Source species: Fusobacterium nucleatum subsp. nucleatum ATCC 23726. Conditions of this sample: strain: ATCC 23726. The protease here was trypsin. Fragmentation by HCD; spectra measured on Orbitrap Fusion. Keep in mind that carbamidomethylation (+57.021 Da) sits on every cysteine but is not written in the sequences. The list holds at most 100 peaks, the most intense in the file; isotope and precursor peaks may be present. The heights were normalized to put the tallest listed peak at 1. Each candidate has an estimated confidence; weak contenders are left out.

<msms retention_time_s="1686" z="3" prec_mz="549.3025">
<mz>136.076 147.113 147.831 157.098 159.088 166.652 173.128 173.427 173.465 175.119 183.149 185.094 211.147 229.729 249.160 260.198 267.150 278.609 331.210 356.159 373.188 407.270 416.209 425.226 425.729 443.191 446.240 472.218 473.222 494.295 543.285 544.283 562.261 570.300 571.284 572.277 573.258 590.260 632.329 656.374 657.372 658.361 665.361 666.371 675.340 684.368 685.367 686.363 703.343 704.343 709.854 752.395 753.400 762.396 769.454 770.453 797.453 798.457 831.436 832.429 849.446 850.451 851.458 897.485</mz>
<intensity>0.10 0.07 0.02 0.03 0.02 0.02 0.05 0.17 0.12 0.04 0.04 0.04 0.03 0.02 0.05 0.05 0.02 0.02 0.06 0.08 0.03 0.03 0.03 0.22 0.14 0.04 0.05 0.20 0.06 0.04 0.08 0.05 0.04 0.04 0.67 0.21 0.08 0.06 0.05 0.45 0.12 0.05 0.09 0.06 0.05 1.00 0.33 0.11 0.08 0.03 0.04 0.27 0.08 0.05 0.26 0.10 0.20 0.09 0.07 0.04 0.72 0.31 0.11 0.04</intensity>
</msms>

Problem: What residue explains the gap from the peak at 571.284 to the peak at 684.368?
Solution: For a gap of 113.084, the match is leucine or isoleucine (L/I), with residue mass 113.084.

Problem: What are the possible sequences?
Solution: RGEEVIIPSGNSFIK
P(correct): 99%

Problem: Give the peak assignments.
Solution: y1 (147.11), y2 (260.20), y3 (407.27), y4 (494.30), y6 (665.36), y7 (752.40), y8 (849.45), y8^2 (425.23), b4 (472.22), b5 (571.28), b6 (684.37), b7 (797.45), y8-H2O (831.44), a5 (543.29), a6 (656.37), a7 (769.45), internal PS-CO (157.10), internal PS (185.09), internal PSGN (356.16), internal PSGNS (443.19), internal PSGNSF (590.26), y8^2 13C (425.73), b4 13C (473.22), a5 13C (544.28), a6 13C (657.37), y6 13C (666.37), b6 13C (685.37), y7 13C (753.40), a7 13C (770.45), b7 13C (798.46), y8 13C (850.45), y8 13C2 (851.46)

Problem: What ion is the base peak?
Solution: The ion observed at m/z 684.368 is b6. It represents the first 6 residues (RGEEVI), charge 1+.